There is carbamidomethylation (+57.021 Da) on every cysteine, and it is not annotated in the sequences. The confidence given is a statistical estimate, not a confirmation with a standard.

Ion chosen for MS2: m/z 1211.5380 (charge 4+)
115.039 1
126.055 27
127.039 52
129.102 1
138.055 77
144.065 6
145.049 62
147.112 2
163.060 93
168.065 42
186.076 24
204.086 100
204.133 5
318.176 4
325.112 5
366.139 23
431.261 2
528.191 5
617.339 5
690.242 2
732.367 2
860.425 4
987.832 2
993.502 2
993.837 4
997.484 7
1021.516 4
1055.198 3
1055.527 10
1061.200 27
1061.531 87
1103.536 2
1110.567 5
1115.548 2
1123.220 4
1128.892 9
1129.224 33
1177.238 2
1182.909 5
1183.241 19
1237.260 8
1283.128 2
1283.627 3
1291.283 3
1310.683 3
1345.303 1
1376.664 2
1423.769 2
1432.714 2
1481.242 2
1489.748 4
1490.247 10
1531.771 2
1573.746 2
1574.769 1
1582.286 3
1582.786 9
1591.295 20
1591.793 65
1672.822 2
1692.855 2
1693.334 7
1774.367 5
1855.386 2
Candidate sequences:
  EEQYN[+1864.6342]STYRVVSVLTVLHQDWLNGK - 90%
Molecular formula: C203H320N38O97 | Calculated monoisotopic mass: 4842.1275 Da | Precursor mass error: -1.0 ppm | Explained intensity: 63% | Backbone bonds with an ion: 11 of 24 | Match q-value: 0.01 | Measured neutral mass: 4842.123 Da | Order not shown by the fragments: E1-V13, T15-V16
Assignments:
115.039 1 unknown
126.055 27 unknown
127.039 52 unknown
129.102 1 y1-H2O
138.055 77 oxonium HexNAc fragment
144.065 6 oxonium HexNAc fragment
145.049 62 unknown
147.112 2 y1
163.060 93 unknown
168.065 42 oxonium HexNAc-2H2O
186.076 24 oxonium HexNAc-H2O
204.086 100 oxonium HexNAc
204.133 5 y2
318.176 4 y3
325.112 5 unknown
366.139 23 oxonium HexHexNAc
431.261 2 y4
528.191 5 oxonium Hex2HexNAc
617.339 5 y5
690.242 2 unknown
732.367 2 y6
860.425 4 y7
987.832 2 unknown
993.502 2 Y0+++
993.837 4 Y0+++ 13C
997.484 7 y8
1021.516 4 unknown
1055.198 3 unknown
1055.527 10 unknown
1061.200 27 Y1+++
1061.531 87 Y1+++ 13C
1103.536 2 unknown
1110.567 5 y9
1115.548 2 unknown
1123.220 4 unknown
1128.892 9 Y2+++
1129.224 33 Y2+++ 13C
1177.238 2 unknown
1182.909 5 Y3+++
1183.241 19 unknown
1237.260 8 unknown
1283.128 2 unknown
1283.627 3 unknown
1291.283 3 unknown
1310.683 3 y11
1345.303 1 unknown
1376.664 2 unknown
1423.769 2 y12
1432.714 2 unknown
1481.242 2 unknown
1489.748 4 Y0++
1490.247 10 Y0++ 13C
1531.771 2 unknown
1573.746 2 unknown
1574.769 1 unknown
1582.286 3 unknown
1582.786 9 unknown
1591.295 20 Y1++
1591.793 65 Y1++ 13C
1672.822 2 unknown
1692.855 2 unknown
1693.334 7 unknown
1774.367 5 unknown
1855.386 2 unknown

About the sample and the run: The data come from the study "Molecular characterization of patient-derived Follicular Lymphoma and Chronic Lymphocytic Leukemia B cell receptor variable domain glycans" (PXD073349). The sample was prepared from Homo sapiens. The study characterises N-glycans occupying variable domain glycosylation sites of B cell receptors from patient-derived follicular lymphoma tumours, with chronic lymphocytic leukemia B cell clones as comparators. Immunoglobulins (IgG and IgM BCRs) were separated on gels and bands were digested and analysed by glycopeptide LC-MS; molecular dynamics relates glycan processing to site accessibility. Recorded for this sample: material: B cell receptor immunoglobulin (gel band); isotype: IgG. Digestion enzyme: trypsin. Mass spectrometer: Orbitrap Exploris 480.